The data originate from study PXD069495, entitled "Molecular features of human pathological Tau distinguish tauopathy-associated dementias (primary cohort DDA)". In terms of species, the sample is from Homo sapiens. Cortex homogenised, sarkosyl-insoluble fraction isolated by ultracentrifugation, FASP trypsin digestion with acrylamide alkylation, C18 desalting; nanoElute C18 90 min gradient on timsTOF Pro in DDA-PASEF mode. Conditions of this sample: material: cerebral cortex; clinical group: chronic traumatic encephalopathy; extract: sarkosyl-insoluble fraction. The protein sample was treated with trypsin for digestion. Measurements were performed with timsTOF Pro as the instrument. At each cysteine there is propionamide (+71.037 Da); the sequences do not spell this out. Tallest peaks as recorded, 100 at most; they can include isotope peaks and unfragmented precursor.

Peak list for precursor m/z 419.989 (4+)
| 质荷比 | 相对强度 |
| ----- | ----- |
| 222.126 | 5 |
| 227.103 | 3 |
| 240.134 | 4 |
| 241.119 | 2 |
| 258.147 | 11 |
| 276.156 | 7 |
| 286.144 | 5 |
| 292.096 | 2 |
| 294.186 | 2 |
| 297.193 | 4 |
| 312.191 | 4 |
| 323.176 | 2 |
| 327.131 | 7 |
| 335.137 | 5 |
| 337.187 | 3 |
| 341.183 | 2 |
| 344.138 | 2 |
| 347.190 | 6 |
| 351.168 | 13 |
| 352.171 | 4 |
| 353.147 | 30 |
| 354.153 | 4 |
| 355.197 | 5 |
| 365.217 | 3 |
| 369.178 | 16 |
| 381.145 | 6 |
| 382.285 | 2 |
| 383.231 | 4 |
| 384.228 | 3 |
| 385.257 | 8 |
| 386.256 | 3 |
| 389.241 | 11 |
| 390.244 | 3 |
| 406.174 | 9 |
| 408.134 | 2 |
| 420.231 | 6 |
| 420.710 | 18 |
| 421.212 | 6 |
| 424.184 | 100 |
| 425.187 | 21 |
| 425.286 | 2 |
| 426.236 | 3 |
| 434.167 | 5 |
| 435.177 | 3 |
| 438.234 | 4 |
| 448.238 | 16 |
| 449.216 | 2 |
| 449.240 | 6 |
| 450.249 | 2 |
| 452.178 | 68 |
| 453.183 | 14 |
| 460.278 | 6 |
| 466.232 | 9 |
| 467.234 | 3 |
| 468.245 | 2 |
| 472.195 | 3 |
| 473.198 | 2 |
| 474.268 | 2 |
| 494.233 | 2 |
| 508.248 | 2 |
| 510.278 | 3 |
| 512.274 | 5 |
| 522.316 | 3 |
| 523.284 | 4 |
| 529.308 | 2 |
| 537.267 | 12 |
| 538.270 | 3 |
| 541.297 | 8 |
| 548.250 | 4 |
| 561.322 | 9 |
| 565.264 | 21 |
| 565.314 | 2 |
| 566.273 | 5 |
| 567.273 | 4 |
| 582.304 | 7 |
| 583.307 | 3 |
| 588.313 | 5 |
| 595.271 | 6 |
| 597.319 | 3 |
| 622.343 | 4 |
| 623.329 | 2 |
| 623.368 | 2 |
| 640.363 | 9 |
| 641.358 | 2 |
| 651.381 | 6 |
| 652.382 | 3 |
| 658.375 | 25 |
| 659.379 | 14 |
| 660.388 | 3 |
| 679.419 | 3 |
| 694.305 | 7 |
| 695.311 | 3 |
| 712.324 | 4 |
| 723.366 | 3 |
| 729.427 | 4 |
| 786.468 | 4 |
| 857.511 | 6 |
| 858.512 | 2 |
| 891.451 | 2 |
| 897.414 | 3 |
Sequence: [Glu->pyro-Glu]-EKEPEKPAKPLTAEK 65%
Precursor neutral mass: 1675.927 Da
Peak assignments:
m/z 222.126: b2-H2O
m/z 240.134: b2
m/z 258.147: y2-H2O
m/z 276.156: y2
m/z 297.193: int(KPA)
m/z 312.191: int(PLT)
m/z 337.187: int(KEP-H2O)
m/z 341.183: a3
m/z 347.190: y3
m/z 351.168: b3-H2O
m/z 352.171: b3-H2O M+1
m/z 355.197: int(KEP)
m/z 369.178: b3
m/z 383.231: int(PLTA)
m/z 425.286: int(KPAK)
m/z 426.236: int(EKPA)
m/z 438.234: a4
m/z 448.238: y4
m/z 449.240: y4 M+1
m/z 466.232: b4
m/z 467.234: b4 M+1
m/z 510.278: b9²⁺
m/z 512.274: int(PLTAE)
m/z 523.284: int(PEKPA)
m/z 561.322: y5
m/z 567.273: a5
m/z 595.271: b5
m/z 640.363: y6-H2O
m/z 641.358: y6-NH3
m/z 651.381: int(PEKPAK)
m/z 652.382: int(PEKPAK) M+1
m/z 658.375: y6
m/z 659.379: y6 M+1
m/z 660.388: y6 M+2
m/z 723.366: b6
m/z 786.468: y7
m/z 857.511: y8
m/z 858.512: y8 M+1
m/z 891.451: b8